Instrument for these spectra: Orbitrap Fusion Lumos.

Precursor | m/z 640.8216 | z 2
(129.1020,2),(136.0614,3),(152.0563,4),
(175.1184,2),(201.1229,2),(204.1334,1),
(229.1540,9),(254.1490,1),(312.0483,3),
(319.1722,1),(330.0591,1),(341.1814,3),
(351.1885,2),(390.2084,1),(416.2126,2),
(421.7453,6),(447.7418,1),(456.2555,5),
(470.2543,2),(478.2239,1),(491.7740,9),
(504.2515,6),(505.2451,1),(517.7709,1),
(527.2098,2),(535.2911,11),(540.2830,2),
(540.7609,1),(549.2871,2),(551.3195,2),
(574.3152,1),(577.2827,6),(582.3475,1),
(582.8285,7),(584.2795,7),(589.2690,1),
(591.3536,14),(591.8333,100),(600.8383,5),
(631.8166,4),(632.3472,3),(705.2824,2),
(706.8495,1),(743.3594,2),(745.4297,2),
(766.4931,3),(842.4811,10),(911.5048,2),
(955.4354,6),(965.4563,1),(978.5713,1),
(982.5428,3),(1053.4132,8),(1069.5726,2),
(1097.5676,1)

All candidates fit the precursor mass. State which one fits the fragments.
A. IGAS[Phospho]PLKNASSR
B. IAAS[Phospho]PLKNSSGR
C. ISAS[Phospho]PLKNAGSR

ISAS[Phospho]PLKNAGSR (C).

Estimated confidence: confident, 99%
Peak annotations: 591.8333 -> prec-H3PO4 2+, 535.2911 -> y11-H3PO4 2+, 842.4811 -> y8, 491.7740 -> y10-H3PO4 2+, 584.2795 -> y11 2+, 504.2515 -> y5, 421.7453 -> y8 2+, 456.2555 -> y9-H3PO4 2+, 631.8166 -> prec-H2O 2+, 341.1814 -> b4-H3PO4, 632.3472 -> y6, 982.5428 -> y10-H3PO4, 911.5048 -> y9-H3PO4, 201.1229 -> b2, 551.3195 -> b6-H3PO4, 175.1184 -> y1, 745.4297 -> y7, 1069.5726 -> y11-H3PO4, 505.2451 -> y9 2+, 540.7609 -> y10 2+, 390.2084 -> y4, 254.1490 -> b3-H2O, 319.1722 -> y3